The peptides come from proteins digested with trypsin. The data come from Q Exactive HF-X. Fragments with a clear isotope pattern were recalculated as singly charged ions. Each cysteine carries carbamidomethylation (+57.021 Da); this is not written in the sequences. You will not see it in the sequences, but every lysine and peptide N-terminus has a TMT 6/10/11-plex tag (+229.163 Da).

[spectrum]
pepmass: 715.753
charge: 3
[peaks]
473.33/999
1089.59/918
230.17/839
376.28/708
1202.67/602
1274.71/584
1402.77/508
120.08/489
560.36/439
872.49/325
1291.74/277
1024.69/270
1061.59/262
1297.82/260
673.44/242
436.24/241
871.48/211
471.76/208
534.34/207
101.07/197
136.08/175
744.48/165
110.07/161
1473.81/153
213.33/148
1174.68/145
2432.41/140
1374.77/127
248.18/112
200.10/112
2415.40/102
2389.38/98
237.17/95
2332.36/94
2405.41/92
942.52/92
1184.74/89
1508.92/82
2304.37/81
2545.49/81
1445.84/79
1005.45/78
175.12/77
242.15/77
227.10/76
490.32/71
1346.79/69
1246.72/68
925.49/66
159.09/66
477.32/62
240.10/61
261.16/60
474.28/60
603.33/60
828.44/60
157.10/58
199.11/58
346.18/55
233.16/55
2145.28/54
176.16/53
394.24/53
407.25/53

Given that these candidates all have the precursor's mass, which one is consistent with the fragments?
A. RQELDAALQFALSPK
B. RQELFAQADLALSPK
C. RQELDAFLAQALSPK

C (RQELDAFLAQALSPK). Count the b and y ions that match: 10 for A, 6 for B and 12 for C.

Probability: 99%
Explained peaks: 101.07 = immonium Q | 120.08 = immonium F | 200.10 = internal AQ | 230.17 = tag ion | 233.16 = internal FL-CO | 237.17 = y2 2+ | 261.16 = internal FL | 376.28 = y1 | 436.24 = b5 2+ | 471.76 = b6 2+ | 473.33 = y2 | 560.36 = y3 | 673.44 = y4 | 744.48 = y5 | 828.44 = b13-NH3 2+ | 871.48 = b5 | 925.49 = b6-NH3 | 942.52 = b6 | 1061.59 = a7 | 1089.59 = b7 | 1174.68 = a8 | 1202.67 = b8